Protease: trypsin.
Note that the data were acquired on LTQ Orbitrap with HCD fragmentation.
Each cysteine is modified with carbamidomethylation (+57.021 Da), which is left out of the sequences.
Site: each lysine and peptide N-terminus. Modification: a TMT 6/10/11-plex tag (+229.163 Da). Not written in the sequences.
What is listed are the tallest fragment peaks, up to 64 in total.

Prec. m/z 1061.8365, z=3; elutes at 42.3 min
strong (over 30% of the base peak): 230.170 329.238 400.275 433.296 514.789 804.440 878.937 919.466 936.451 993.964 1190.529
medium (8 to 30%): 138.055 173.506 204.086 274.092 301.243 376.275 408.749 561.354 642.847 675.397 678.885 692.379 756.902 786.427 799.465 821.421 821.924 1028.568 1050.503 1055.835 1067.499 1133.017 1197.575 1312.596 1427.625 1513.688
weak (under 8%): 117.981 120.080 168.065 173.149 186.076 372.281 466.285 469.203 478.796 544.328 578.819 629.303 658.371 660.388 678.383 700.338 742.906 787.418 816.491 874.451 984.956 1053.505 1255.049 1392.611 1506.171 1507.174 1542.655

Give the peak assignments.
376.275 (y1+ +K), 433.296 (y2+ +G), 561.354 (y3+ +Q), 675.397 (y4+ +N), 804.440 (y5+ +E), 919.466 (y6+ +D), 1050.503 (y7+ +M), 1197.575 (y8+ +F), 1312.596 (y9+ +D), 1427.625 (y10+ +D), 1542.655 (y11+ +D), 1392.611 (y21++), 329.238 (b1+ +V), 400.275 (b2+ +A), 660.388 (b4+ +PY), 816.491 (b5+ +R), 408.749 (b5++), 1028.568 (b7+ +PD), 514.789 (b7++), 578.819 (b8++ +Q), 642.847 (b9++ +Q), 692.379 (b10++ +V), 756.902 (b11++ +E), 821.421 (b12++ +E), 878.937 (b13++ +D), 936.451 (b14++ +D), 993.964 (b15++ +D), 1067.499 (b16++ +F), 1133.017 (b17++ +M), 1190.529 (b18++ +D), 1255.049 (b19++ +E), 544.328 (y3-NH3+), 658.371 (y4-NH3+), 786.427 (y5-H2O+), 787.418 (y5-NH3+), 799.465 (b5-NH3+), 984.956 (b15-H2O++), 301.243 (a1+), 372.281 (a2+), 1055.835 (precursor-H2O+++), 469.203 (int(PDQQ)), 629.303 (int(PYRPD)), 120.080 (immonium F), 230.170 (tag ion), 821.924 (b12++ isotope)

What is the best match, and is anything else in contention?
1) VAPYRPDQQVEEDDDFMDENQGK (confidence 0.99)

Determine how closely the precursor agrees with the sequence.
The m/z should be 1061.8362 in theory, so the error is +0.3 ppm.